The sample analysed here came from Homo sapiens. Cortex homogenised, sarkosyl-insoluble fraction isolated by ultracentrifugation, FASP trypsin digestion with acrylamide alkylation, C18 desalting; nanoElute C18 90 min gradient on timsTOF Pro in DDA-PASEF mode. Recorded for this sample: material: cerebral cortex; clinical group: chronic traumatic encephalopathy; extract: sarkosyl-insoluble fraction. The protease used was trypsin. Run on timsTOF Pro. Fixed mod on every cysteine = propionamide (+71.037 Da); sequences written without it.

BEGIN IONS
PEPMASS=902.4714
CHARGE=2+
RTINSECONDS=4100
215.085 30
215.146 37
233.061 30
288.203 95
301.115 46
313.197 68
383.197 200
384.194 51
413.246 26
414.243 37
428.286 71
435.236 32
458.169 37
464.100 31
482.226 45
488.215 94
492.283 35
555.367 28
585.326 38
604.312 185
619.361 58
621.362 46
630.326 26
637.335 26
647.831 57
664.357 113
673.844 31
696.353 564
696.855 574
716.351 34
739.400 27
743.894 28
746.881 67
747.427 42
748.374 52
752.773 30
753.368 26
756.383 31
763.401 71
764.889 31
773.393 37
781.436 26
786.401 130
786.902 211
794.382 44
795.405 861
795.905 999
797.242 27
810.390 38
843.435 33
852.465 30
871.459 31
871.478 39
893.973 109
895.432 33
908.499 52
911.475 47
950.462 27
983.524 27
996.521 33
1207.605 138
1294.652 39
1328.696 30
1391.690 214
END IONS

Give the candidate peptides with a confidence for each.
TLPTPSPEAYQAM(ox)LLR
Assignment confidence: very high

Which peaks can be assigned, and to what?
288.203 = y2 | 413.246 = b4 | 482.226 = internal PSPEA | 492.283 = b5-H2O | 604.312 = y10 2+ | 619.361 = y5 | 647.831 = y11 2+ | 664.357 = y12-CH4SO 2+ | 696.353 = y12 2+ | 696.855 = y12 2+ isotope | 746.881 = y13 2+ | 747.427 = y6 | 763.401 = y14-CH4SO 2+ | 786.401 = y14-H2O 2+ | 786.902 = y14-NH3 2+ | 795.405 = y14 2+ | 795.905 = y14 2+ isotope | 843.435 = y15-NH3 2+ | 893.973 = p-NH3 2+ | 1207.605 = y10 | 1294.652 = y11 | 1391.690 = y12

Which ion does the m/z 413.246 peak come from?
The peak at m/z 413.246 is b4: the first 4 residues (TLPT), charge 1+.